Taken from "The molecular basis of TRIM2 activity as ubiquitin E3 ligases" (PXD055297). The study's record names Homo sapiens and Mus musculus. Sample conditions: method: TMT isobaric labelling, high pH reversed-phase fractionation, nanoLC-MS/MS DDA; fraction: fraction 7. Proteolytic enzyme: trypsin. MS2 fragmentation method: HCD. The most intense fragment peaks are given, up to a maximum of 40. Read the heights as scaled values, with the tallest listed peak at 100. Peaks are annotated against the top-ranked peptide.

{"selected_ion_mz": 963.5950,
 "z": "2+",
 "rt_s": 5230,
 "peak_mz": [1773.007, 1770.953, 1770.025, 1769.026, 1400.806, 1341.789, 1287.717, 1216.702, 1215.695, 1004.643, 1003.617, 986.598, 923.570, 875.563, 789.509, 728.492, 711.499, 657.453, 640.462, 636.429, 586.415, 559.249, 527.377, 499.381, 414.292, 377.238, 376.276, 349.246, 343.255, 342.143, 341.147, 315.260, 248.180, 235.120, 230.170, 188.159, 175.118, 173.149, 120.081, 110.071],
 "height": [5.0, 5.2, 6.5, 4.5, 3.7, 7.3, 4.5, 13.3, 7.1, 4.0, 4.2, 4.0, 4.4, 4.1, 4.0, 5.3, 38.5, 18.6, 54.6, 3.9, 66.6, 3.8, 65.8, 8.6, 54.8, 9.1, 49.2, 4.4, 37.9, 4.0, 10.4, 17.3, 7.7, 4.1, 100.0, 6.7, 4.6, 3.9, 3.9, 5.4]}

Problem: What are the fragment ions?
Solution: {"376.276": "y1", "586.415": "y3", "657.453": "y4", "728.492": "y5", "875.563": "y6", "1003.617": "y7", "1215.695": "y9", "343.255": "b1", "414.292": "b2", "527.377": "b3", "640.462": "b4", "711.499": "b5", "986.598": "y7-NH3", "315.260": "a1", "499.381": "a3", "341.147": "internal PDQ", "120.081": "imm F", "230.170": "tag ion"}

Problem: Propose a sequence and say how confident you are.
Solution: (+229.16)-IALLAPDQFAAPLK(+229.16), 99%

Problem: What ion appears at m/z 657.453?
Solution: m/z 657.453 = y4; the last 4 residues (APLK), charge 1+.